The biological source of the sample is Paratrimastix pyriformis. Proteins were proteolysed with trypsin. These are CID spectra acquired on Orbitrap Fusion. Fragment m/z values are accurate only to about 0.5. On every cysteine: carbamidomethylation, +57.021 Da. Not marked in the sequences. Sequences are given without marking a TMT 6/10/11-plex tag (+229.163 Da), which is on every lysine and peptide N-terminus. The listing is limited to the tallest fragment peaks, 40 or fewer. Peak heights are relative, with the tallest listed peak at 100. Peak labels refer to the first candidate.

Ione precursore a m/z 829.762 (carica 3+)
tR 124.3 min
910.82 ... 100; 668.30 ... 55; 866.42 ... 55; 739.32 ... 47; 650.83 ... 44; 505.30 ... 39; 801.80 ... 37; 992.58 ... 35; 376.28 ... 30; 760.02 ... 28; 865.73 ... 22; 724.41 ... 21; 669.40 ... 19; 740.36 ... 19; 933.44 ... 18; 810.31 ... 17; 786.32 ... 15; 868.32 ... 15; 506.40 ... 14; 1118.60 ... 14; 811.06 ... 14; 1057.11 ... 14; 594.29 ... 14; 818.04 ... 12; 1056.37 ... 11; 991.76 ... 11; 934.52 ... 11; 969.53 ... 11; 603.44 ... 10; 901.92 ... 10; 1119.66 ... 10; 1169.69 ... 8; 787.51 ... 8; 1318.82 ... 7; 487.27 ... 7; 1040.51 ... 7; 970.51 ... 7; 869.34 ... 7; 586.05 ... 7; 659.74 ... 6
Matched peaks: 376.28 = y1, 505.30 = y2, 506.40 = y2 isotope, 594.29 = b10-H2O++, 603.44 = b10++, 650.83 = b11-H2O++, 659.74 = b11++, 668.30 = y3, 669.40 = y3 isotope, 724.41 = b12++, 739.32 = y4, 740.36 = y4 isotope, 760.02 = b13++, 786.32 = b6, 787.51 = b6 isotope, 810.31 = b14++, 868.32 = y5, 869.34 = y5 isotope, 901.92 = b16-H2O++ or b16-NH3++, 910.82 = b16++, 933.44 = b7, 934.52 = b7 isotope, 969.53 = y6, 970.51 = y6 isotope, 991.76 = b17++ or y16-H2O++, 1040.51 = y7, 1056.37 = b18++ or y17-H2O++, 1118.60 = b9, 1119.66 = b9 isotope, 1169.69 = y8, 1318.82 = b11
Assignment: GAEADLFGQSLEATEAYEK
Est. probability: 99%
Molecular formula: C104[13C]8H173N23[15N]2O38
Calculated monoisotopic mass: 2486.2582 Da
Bonds covered: 12 of 18
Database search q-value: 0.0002
From protein: protein-tyrosine-phosphatase (PAPYR_8342, A0ABQ8UDJ4)
Species: Paratrimastix pyriformis
Order taken from the database: G1-L6, G8-Q9